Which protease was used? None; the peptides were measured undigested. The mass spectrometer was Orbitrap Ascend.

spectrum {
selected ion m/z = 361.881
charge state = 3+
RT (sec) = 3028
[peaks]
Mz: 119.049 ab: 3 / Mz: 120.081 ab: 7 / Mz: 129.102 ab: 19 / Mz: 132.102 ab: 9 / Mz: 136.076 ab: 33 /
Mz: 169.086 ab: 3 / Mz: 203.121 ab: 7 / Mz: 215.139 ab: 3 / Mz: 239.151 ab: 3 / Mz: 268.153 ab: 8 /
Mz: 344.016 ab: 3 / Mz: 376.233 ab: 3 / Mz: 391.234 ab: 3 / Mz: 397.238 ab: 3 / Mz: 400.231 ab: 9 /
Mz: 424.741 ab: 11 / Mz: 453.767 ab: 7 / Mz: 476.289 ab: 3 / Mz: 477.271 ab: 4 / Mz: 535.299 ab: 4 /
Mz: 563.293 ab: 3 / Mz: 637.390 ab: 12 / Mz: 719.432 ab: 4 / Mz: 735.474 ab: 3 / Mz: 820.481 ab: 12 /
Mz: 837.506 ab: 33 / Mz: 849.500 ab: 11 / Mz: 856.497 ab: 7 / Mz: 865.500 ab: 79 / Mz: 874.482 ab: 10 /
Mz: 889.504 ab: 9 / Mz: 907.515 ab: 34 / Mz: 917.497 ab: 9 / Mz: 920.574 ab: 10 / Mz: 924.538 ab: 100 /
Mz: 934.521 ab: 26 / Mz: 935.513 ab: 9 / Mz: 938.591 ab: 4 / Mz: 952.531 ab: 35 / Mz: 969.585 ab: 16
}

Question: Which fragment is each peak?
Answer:
132.102	y1 +L
969.585	y8
637.390	b5
865.500	b7 +VE
952.531	b8 +S
476.289	y8-H2O++
719.432	b6-NH3
424.741	b7-NH3++
934.521	b8-H2O
935.513	b8-NH3
837.506	a7
924.538	a8

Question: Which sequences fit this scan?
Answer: NPRIRVESL
Estimated confidence: 0.98

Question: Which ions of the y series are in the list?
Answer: y1 and y8.

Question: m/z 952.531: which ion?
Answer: Ion: b8. m/z: 952.531. Corresponds to the first 8 residues (NPRIRVES), charge 1+.